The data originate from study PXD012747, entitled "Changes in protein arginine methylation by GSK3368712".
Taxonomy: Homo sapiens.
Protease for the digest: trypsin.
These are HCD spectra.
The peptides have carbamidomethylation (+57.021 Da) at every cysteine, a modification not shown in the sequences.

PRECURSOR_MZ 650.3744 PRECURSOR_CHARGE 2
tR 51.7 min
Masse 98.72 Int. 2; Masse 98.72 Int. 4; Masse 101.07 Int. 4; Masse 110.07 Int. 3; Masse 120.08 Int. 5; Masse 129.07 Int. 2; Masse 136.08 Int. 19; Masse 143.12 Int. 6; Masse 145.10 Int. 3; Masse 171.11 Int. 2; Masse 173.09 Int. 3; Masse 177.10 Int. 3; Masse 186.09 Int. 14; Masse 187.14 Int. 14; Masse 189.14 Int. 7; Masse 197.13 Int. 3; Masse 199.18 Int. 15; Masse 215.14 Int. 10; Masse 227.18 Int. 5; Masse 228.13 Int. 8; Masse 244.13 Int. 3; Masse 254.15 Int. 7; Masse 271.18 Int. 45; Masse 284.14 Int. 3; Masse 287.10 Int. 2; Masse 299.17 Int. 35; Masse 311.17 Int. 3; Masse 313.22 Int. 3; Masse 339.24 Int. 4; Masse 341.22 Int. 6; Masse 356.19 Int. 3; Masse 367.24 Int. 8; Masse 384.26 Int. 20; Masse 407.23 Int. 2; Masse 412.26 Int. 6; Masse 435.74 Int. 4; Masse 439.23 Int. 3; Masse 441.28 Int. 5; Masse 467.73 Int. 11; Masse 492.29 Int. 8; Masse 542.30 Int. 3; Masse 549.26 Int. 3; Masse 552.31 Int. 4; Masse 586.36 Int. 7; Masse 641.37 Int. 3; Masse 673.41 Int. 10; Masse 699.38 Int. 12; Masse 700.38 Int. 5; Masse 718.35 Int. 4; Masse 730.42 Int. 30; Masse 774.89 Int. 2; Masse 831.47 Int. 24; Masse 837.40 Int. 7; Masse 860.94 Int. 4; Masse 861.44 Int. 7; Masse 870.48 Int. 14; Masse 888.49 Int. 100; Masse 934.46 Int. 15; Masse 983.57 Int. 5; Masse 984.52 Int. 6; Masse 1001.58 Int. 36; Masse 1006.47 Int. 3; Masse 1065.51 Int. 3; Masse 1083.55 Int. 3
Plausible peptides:
- AGGLLGTGSGLNLR[Methyl] [99%]
Bond coverage: 9 of 13 | Protein match: Decreased expression in renal and prostate cancer protein (DERPC, P0CG12) | Location: 253-266 | Organism: Homo sapiens | Precursor neutral mass: 1298.734 Da | Residues the ladder does not order: A1-G2, G10-L13
Assignments: {"888.49": "y9", "271.18": "a4", "1001.58": "y10", "299.17": "b4", "730.42": "y7", "831.47": "y8", "384.26": "a5", "199.18": "internal LL-CO", "870.48": "y9-H2O", "186.09": "b3", "673.41": "y6", "228.13": "internal LN", "492.29": "y10-H2O++", "586.36": "y5", "189.14": "y1", "412.26": "b5", "143.12": "internal GL-CO", "341.22": "internal LNL", "983.57": "y10-H2O", "227.18": "internal LL", "435.74": "y9-H2O++", "101.07": "a2", "552.31": "b7-H2O", "641.37": "prec-H2O++", "129.07": "b2", "407.23": "y8-H2O++", "171.11": "internal GL"}